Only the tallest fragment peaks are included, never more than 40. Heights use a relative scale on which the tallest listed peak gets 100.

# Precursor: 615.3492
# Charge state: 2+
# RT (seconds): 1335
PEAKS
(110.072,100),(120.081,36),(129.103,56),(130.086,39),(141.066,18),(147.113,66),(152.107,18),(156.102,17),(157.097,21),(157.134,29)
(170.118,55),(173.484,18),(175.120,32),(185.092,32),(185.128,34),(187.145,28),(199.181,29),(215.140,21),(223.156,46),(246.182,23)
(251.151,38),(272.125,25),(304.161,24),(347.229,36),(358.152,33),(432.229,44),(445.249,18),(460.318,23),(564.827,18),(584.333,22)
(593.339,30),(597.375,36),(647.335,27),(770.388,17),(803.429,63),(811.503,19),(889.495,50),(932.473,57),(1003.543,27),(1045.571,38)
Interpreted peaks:
175.120,y1
304.161,y2
647.335,y4
803.429,y6
932.473,y7
1045.571,y8
185.128,b2
157.134,a2
Plausible peptides:
1) LALEGVEK[hydroxyisobutyryl]ER (90%)
Theoretical neutral mass: 1228.6663 Da
Backbone bonds with an ion: 6 of 9
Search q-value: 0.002
Protein match: Microtubule-associated protein RP/EB family member 2 (Mapre2, Q8R001)
Location: 255-264
Species: Mus musculus
Measured neutral mass: 1228.684 Da

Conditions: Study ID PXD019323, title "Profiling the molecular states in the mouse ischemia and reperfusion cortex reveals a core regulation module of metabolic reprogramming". Species sampled: Mus musculus. Digestion: trypsin. The peptide ions were fragmented by HCD; the mass spectrometer was Q Exactive Plus.